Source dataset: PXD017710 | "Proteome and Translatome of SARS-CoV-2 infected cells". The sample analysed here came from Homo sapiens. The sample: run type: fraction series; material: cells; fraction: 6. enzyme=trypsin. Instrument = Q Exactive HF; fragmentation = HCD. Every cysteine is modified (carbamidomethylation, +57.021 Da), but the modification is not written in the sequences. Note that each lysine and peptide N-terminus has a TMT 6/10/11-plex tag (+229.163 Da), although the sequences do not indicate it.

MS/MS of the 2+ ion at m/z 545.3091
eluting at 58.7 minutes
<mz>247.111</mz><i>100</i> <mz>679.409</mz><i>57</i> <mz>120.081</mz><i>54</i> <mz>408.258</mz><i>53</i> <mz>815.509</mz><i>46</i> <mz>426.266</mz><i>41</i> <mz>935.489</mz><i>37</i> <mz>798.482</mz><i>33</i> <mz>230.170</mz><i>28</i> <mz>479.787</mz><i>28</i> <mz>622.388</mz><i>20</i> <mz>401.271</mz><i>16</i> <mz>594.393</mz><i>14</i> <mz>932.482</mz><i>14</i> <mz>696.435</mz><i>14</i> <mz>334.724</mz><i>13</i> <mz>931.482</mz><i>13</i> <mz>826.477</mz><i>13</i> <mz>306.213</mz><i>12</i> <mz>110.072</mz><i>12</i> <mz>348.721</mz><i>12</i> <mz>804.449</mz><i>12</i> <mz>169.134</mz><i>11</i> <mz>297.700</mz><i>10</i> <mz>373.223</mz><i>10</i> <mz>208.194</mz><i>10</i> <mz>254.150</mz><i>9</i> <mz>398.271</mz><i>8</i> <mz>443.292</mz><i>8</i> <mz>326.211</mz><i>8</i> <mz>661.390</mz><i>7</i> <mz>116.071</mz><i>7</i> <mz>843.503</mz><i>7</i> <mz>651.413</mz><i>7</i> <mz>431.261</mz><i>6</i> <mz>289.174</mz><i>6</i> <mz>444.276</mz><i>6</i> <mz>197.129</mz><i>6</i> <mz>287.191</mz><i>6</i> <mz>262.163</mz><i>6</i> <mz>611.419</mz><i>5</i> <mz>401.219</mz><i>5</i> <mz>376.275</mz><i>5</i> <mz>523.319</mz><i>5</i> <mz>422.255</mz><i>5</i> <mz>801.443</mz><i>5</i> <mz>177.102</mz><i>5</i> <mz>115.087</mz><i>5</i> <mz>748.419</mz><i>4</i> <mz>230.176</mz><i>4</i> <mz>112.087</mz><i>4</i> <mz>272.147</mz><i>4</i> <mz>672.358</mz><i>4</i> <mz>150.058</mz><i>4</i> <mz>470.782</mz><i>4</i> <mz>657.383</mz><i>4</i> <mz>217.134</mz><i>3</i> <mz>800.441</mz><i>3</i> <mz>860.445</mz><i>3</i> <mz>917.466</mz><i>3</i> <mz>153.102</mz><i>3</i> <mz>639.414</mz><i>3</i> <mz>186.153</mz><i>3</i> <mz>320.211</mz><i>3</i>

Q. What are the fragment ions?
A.
y1 +M: 150.058
y2 +P: 247.111
b1 +G: 287.191
b2 +R: 443.292
b4 +PV: 639.414
b4 2+: 320.211
b5 +G: 696.435
b5 2+: 348.721
b6 +F: 843.503
b6 2+: 422.255
b7 2+ +P: 470.782
b2-NH3: 426.266
b3-NH3: 523.319
b4-NH3: 622.388
b5-NH3: 679.409
b6-NH3: 826.477
a4: 611.419
a6: 815.509
int PV-CO: 169.134
int PV: 197.129
int PVG: 254.150
int PVGF: 401.219
imm. R-NH3: 112.087
imm. F: 120.081
intact tag: 230.170

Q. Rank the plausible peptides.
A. GRPVGFPM (confident, 99%)